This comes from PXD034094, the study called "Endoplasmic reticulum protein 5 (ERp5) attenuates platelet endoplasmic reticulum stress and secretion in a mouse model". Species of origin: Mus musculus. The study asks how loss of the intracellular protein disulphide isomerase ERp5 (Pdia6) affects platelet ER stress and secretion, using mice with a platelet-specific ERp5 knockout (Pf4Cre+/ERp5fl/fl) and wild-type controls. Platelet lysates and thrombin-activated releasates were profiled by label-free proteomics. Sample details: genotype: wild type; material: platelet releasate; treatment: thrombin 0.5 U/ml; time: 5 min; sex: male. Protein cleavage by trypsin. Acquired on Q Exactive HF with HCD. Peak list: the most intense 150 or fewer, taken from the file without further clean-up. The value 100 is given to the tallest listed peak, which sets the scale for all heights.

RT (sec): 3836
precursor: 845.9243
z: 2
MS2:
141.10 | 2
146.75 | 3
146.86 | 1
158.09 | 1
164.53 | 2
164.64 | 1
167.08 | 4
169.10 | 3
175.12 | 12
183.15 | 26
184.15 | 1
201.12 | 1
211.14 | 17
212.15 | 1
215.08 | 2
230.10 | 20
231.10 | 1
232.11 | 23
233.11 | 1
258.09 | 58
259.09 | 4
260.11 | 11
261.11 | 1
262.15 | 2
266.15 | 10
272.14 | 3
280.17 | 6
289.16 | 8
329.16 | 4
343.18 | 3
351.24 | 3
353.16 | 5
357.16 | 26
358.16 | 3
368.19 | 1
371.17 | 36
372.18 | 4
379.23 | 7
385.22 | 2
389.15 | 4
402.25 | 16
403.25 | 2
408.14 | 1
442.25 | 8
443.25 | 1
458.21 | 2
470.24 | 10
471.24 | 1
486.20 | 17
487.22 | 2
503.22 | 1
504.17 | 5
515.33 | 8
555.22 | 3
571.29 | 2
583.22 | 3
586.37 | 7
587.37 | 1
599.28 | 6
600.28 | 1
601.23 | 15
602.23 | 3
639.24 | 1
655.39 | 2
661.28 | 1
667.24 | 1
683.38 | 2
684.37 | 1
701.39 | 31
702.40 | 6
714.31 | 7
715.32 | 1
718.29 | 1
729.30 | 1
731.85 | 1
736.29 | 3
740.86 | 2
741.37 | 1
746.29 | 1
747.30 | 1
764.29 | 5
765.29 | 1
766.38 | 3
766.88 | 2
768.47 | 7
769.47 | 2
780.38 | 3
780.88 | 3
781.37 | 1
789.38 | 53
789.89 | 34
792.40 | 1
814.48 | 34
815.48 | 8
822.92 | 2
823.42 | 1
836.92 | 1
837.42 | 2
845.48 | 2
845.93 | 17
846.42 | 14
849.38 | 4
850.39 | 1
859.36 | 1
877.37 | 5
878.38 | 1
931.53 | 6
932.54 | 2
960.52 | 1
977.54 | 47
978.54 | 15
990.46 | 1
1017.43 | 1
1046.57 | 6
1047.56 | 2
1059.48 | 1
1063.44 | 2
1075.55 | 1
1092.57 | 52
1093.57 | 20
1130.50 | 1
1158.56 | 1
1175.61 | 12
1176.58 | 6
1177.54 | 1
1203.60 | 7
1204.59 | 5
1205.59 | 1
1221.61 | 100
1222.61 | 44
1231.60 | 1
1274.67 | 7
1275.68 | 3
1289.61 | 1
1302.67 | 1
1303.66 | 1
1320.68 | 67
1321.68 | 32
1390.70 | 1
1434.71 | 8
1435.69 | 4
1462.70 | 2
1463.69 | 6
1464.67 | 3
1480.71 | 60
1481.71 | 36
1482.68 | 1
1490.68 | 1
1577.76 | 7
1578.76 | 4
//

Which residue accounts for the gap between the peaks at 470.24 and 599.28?
The two peaks differ by 129.04; this matches glutamate (E), residue mass 129.04.

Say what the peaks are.
158.09 (y1-NH3); 175.12 (y1); 183.15 (a2); 184.15 (a2 13C); 211.14 (b2); 212.15 (b2 13C); 230.10 (PC[Carbamidomethyl]-CO internal); 231.10 (PC[Carbamidomethyl]-CO internal 13C); 232.11 (C[Carbamidomethyl]V-CO internal); 233.11 (C[Carbamidomethyl]V-CO internal 13C); 258.09 (PC[Carbamidomethyl] internal); 259.09 (PC[Carbamidomethyl] internal 13C); 260.11 (C[Carbamidomethyl]V internal); 261.11 (C[Carbamidomethyl]V internal 13C); 272.14 (y2-NH3); 289.16 (y2); 343.18 (a3); 353.16 (b3-H2O); 357.16 (PC[Carbamidomethyl]V internal); 358.16 (PC[Carbamidomethyl]V internal 13C); 371.17 (b3); 372.18 (b3 13C); 385.22 (y3-NH3); 389.15 (C[Carbamidomethyl]VE internal); 402.25 (y3); 403.25 (y3 13C); 408.14 (EDY internal); 442.25 (a4); 443.25 (a4 13C); 470.24 (b4); 471.24 (b4 13C); 486.20 (PC[Carbamidomethyl]VE internal); 504.17 (C[Carbamidomethyl]VED internal); 515.33 (y4); 571.29 (a5); 586.37 (y5); 587.37 (y5 13C); 599.28 (b5); 601.23 (PC[Carbamidomethyl]VED internal); 602.23 (PC[Carbamidomethyl]VED internal 13C); 683.38 (y6-H2O); 684.37 (y6-NH3); 701.39 (y6); 702.40 (y6 13C); 714.31 (b6); 715.32 (b6 13C); 731.85 (y12-H2O(2+)); 740.86 (y12(2+)); 764.29 (PC[Carbamidomethyl]VEDY internal); 765.29 (PC[Carbamidomethyl]VEDY internal 13C); 780.38 (y13-H2O(2+)); 780.88 (y13-H2O(2+) 13C); 789.38 (y13(2+)); 789.89 (y13(2+) 13C); 814.48 (y7); 815.48 (y7 13C); 836.92 (precursor-H2O(2+)); 837.42 (precursor-NH3(2+)); 845.93 (precursor(2+)); 846.42 (precursor(2+) 13C); 849.38 (a7); 850.39 (a7 13C); 859.36 (b7-H2O); 877.37 (b7); 878.38 (b7 13C); 960.52 (y8-NH3); 977.54 (y8); 978.54 (y8 13C); 990.46 (b8); 1075.55 (y9-NH3); 1092.57 (y9); 1093.57 (y9 13C); 1203.60 (y10-H2O); 1221.61 (y10); 1222.61 (y10 13C); 1289.61 (b11); 1302.67 (y11-H2O); 1303.66 (y11-NH3); 1320.68 (y11); 1321.68 (y11 13C); 1462.70 (y12-H2O); 1463.69 (y12-NH3); 1480.71 (y12); 1481.71 (y12 13C); 1577.76 (y13); 1578.76 (y13 13C)

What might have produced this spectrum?
- LPC[Carbamidomethyl]VEDYLS[Formyl]AILNR	0.90